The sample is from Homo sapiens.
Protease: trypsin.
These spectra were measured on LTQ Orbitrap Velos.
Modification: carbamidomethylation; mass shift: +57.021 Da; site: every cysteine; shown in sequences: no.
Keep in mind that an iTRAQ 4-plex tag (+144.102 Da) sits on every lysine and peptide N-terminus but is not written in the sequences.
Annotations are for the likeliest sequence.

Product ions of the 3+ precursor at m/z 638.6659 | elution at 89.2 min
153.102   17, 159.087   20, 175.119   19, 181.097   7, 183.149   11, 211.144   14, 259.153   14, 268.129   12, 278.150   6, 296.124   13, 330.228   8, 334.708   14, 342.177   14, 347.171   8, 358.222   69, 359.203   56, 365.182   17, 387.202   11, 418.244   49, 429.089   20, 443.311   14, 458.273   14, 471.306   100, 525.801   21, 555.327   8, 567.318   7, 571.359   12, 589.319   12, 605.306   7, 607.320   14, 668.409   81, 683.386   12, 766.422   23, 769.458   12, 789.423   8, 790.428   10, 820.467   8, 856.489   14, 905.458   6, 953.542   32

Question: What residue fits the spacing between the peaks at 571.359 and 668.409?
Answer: gap=97.050; residue=proline (P); residue mass=97.053

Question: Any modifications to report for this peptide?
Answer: Yes. Mods: phosphorylation on T6.

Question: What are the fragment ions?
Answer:
175.119	y1
359.203	y3
458.273	y4
571.359	y5
668.409	y6
334.708	y6++
769.458	y7
856.489	y8
953.542	y9
525.801	y10++
259.153	b1
358.222	b2
471.306	b3
683.386	b5
342.177	y3-NH3
567.318	y11-H3PO4++
766.422	b6-H3PO4
330.228	a2
443.311	a3
183.149	internal IP-CO
211.144	internal IP

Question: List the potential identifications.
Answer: {"NVIPDT(ph)PPSTPLVPSR": 0.99}

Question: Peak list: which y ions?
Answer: y1, y3, y4, y5, y6, y7, y8, y9 and y10.

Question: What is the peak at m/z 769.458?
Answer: At m/z 769.458 the ion is y7, which denotes the last 7 residues (TPLVPSR), charge 1+.